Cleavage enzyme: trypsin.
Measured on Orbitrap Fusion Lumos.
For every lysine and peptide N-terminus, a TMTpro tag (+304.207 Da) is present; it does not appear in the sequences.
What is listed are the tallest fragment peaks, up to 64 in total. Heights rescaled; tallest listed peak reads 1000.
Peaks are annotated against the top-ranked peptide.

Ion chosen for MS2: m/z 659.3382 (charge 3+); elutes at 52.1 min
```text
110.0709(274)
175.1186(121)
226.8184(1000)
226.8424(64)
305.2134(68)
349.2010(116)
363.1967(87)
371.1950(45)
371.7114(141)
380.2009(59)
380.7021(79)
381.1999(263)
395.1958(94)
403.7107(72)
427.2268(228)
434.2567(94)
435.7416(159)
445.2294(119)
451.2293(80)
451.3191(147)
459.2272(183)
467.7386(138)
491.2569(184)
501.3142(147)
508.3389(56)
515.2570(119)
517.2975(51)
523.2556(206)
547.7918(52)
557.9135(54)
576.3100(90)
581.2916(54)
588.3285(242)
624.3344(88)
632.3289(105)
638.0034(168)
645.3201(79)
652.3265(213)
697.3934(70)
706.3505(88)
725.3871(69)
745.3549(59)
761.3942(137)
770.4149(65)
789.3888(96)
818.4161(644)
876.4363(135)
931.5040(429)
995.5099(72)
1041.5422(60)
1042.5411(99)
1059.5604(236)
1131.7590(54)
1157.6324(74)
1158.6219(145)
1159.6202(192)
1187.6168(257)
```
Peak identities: 175.1186 (y1 +R), 501.3142 (y4 +VLN), 761.3942 (y6 +ME), 381.1999 (y6++), 818.4161 (y7 +G), 931.5040 (y8 +I), 1059.5604 (y9 +Q), 1187.6168 (y10 +Q), 434.2567 (b1 +E), 581.2916 (b2 +M(+15.99)), 652.3265 (b3 +A), 789.3888 (b4 +H), 395.1958 (b4++), 459.2272 (b5++ +Q), 523.2556 (b6++ +Q), 1041.5422 (y9-H2O), 1042.5411 (y9-NH3), 588.3285 (b3-CH4SO), 725.3871 (b4-CH4SO), 624.3344 (a3), 638.0034 (precursor-CH4SO+++), 427.2268 (QQIG internal), 110.0709 (imm(H)), 305.2134 (whole tag)
Candidates:
1) EM(+15.99)AHQQIGMEVLNR [firm]
Modified residues: oxidation on M2; Formula: C76[13C]7H139N23[15N]2O26S2; Monoisotopic mass: 1974.9940 Da; Precursor error: -0.6 ppm; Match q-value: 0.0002